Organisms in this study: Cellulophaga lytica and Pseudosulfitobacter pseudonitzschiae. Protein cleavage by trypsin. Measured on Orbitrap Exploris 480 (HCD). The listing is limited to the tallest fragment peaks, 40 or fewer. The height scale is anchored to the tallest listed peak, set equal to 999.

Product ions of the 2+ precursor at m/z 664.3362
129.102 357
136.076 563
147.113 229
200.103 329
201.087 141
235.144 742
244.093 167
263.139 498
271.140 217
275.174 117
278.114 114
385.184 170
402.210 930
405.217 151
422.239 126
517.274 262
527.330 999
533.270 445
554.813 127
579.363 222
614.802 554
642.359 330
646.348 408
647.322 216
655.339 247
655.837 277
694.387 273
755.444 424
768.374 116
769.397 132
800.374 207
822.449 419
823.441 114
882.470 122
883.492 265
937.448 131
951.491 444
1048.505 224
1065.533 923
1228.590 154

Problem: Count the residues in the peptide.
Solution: 10 residues in total.

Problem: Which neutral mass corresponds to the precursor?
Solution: It is 1326.658 Da, since (m/z − 1.00728) × 2 gives that value.

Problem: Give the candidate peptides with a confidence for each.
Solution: {"VYNEQDLYRK": "99%"}

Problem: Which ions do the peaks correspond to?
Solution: 147.113 y1; 579.363 y4; 694.387 y5; 822.449 y6; 951.491 y7; 1065.533 y8; 533.270 y8^2+; 1228.590 y9; 614.802 y9^2+; 263.139 b2; 129.102 y1-18; 1048.505 y8-17; 235.144 a2; 244.093 int. NE; 278.114 int. YN; 136.076 immonium Y

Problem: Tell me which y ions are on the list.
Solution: y1, y4, y5, y6, y7, y8 and y9.

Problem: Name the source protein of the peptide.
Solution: rRNA (Guanine-N(2)-)-methyltransferase (Celly_0234, F0RH31, Cellulophaga lytica), residues 78 to 87.

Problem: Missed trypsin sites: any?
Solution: The chain stayed uncut after R9, which makes 1.